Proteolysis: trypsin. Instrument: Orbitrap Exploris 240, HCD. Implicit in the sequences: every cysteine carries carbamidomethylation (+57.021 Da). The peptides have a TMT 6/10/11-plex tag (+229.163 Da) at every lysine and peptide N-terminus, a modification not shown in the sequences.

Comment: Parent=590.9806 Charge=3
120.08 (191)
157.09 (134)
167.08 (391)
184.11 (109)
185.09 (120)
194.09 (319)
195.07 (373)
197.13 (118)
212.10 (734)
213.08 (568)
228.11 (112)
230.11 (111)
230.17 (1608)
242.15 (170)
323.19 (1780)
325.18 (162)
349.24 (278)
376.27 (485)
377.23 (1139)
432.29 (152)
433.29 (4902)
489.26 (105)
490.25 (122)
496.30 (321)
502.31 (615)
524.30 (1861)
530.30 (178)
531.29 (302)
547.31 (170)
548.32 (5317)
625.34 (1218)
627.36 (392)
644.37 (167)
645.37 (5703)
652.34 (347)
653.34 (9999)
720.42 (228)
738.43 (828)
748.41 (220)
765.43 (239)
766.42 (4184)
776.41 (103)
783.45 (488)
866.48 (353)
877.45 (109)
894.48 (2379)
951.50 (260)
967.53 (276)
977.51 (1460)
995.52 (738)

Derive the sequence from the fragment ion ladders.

Given a precursor m/z of 590.9806 and a charge of 3+, the neutral mass equals 1769.920 Da.

The y series goes from the C-terminus, and its starting value is water plus a proton (19.018):
y1 376.27: +357.25 = K(+229.16)
y2 433.29: +57.02 = G
y3 548.32: +115.03 = possibly D
y4 645.37: +97.05 = P
y5 776.41: +131.04 = M
y6 877.45: +101.04 = T
MH+ minus the last y ion: 893.48 = residues left unassigned

b series, read from the N-terminus, starting from a proton (1.007):
b1 377.23: +376.22 = F with the terminal +229.16
b2 524.30: +147.07 = F
b3 653.34: +129.04 = E
b4 766.42: +113.08 = L/I
b5 894.48: +128.06 = Q
b6 995.52: +101.04 = T

Together the steps give FFELQTMP[115.03 Da]GK, with each open stretch written as its mass. Mass does not tell L from I, so L stands for either.

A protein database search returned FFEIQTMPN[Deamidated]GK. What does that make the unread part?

115.03 = N[Deamidated] (calculated 115.027)
The whole peptide comes to 1769.943 Da, against 1769.920 measured.

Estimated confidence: very strong, 99%
Annotated peaks: {"y1+": 376.27, "y2+": 433.29, "y3+": 548.32, "y4+": 645.37, "y4++": 323.19, "y5+": 776.41, "y6+": 877.45, "b1+": 377.23, "b2+": 524.30, "b3+": 653.34, "b4+": 766.42, "b5+": 894.48, "b6+": 995.52, "y3-H2O+": 530.30, "y3-NH3+": 531.29, "y4-H2O+": 627.36, "b4-H2O+": 748.41, "b6-H2O+": 977.51, "a1+": 349.24, "a2+": 496.30, "a3+": 625.34, "a4+": 738.43, "a5+": 866.48, "a6+": 967.53, "internal-PN[Deamidated]-CO": 185.09, "internal-QT-H2O": 212.10, "internal-PN[Deamidated]": 213.08, "internal-QT": 230.11, "internal-IQ": 242.15, "immonium F": 120.08, "intact tag": 230.17}